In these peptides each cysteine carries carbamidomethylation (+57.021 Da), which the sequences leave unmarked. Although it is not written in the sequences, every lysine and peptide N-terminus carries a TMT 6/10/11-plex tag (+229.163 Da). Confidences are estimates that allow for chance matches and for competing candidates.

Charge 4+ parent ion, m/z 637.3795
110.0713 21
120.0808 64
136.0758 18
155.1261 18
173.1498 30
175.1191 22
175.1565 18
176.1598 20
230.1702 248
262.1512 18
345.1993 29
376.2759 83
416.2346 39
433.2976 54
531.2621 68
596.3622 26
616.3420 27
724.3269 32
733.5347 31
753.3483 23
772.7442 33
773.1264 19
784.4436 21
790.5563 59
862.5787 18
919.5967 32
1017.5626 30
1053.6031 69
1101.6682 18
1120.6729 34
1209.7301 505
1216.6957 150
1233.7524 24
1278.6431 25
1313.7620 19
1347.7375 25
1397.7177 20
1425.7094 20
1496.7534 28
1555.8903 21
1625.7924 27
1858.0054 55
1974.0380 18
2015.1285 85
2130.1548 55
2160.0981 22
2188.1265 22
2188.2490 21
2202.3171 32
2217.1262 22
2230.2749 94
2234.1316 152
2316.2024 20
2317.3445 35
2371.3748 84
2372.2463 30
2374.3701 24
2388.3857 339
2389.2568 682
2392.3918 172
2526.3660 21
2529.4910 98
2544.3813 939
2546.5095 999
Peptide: DQQLNKQLEEEKK 90%
PTMs: only the fixed ones | Calculated mass: 2545.4887 Da | Backbone bonds with an ion: 7 of 12 | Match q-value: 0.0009 | From protein: Involucrin (IVL, P07476) | Protein positions: 116-128 | Neutral mass: 2545.489 Da
Fragment annotation: 376.2759 y1 +K | 733.5347 y2 +K | 862.5787 y3 +E | 1120.6729 y5 +EE | 1233.7524 y6 +L | 2202.3171 y12 | 1101.6682 y12(2+) | 345.1993 b1 +D | 1313.7620 b7 | 1555.8903 b9 +LE | 2546.5095 p | 230.1702 whole tag

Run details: The specimen is from Homo sapiens. Sample conditions: material: esophageal biopsy; multiplexed: Barrett's esophagus, paired adjacent normal and non-Barrett's control biopsies. The enzyme used for digestion was trypsin. The data come from Q Exactive HF-X. Where isotope peaks gave a fragment's charge, it was converted to its singly charged m/z.